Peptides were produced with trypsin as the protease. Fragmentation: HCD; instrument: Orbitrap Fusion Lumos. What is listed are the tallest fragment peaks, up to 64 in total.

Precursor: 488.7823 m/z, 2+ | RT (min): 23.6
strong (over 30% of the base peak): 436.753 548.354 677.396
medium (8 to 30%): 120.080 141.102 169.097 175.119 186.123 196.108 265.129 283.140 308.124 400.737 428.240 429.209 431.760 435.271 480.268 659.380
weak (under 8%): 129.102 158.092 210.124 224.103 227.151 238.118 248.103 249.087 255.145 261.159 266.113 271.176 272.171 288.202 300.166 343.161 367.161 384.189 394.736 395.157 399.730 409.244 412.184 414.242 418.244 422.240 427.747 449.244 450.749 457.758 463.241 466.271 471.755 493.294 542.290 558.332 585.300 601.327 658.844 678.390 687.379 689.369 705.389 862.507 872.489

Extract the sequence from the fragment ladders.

The neutral mass is 975.550 Da for the 2+ precursor at m/z 488.7823.

y ions in order from the C-terminus, measured from water plus a proton (19.018):
y1 175.119: +156.101 = R
y2 288.202: +113.083 = L/I
y3 435.271: +147.069 = F
y4 548.354: +113.083 = L/I
y5 677.396: +129.042 = E
y6 862.507: +185.111 = K(+57.02)
The last y ion falls 114.05 short of MH+, which corresponds to N

b series read N-terminus first; origin at a proton (1.007):
b2 300.166: +299.159 = a gap (could be L/I + W, in either order)
b3 429.209: +129.043 = E
b4 542.290: +113.081 = L/I
(MH+ - H2O) less the final b ion: 416.26 = an unresolved gap

The peptide in the match is NK(cam)EIFLR, at 975.550 Da by calculation. The mass differences alone cannot distinguish L from I.

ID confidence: 90%
Ions assigned: 175.12 y1 | 288.20 y2 | 435.27 y3 | 548.35 y4 | 677.40 y5 | 862.51 y6 | 431.76 y6^2+ | 300.17 b2 | 429.21 b3 | 542.29 b4 | 158.09 y1-NH3 | 271.18 y2-NH3 | 418.24 y3-NH3 | 659.38 y5-H2O | 283.14 b2-NH3 | 412.18 b3-NH3 | 272.17 a2 | 480.27 precursor-NH3^2+ | 261.16 internal-IF | 120.08 F immonium